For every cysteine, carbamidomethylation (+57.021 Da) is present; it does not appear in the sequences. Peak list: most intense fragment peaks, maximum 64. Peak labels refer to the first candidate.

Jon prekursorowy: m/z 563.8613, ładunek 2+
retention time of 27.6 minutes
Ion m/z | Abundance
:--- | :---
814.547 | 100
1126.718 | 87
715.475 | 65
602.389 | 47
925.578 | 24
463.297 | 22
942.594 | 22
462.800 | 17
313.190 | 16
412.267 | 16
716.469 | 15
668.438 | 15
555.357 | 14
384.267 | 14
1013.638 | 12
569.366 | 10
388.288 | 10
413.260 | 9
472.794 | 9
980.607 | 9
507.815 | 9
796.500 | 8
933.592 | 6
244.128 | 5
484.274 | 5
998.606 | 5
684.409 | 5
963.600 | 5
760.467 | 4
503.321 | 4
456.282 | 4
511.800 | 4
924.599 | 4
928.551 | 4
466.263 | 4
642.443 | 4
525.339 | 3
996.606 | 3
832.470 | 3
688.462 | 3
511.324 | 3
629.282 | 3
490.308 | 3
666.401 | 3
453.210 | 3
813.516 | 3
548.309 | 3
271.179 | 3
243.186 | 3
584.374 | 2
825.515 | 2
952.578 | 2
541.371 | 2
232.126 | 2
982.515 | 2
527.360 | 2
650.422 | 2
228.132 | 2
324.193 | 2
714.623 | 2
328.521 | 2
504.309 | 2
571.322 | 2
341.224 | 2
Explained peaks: 388.29 y3 +KIK; 503.32 y4 +D; 602.39 y5 +V; 715.48 y6 +I; 814.55 y7 +V; 942.59 y8 +Q; 1013.64 y9 +A; 313.19 b3 +LAQ; 525.34 b5 +VI; 980.61 b9; 584.37 y5-H2O; 924.60 y8-H2O; 925.58 y8-NH3; 462.80 y8-H2O++; 463.30 y8-NH3++; 996.61 y9-NH3; 963.60 b9-NH3; 555.36 precursor-NH3++; 1126.72 precursor; 244.13 internal-DK; 456.28 internal-IVDK
Peptide call: LAQVIVDKIK [almost certain, 99%]
Theoretical neutral mass: 1125.7121 Da | Precursor error: -3.6 ppm | Explained intensity: 70% | Bond coverage: 8 of 9 | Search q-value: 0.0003 | Neutral mass: 1125.708 Da | Order not shown by the fragments: K8-I9

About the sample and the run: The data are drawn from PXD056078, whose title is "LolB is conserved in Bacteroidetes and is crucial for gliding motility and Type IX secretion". The sample was prepared from Flavobacterium johnsoniae. The proteins were cleaved with trypsin. The mass spectrometer was timsTOF Pro.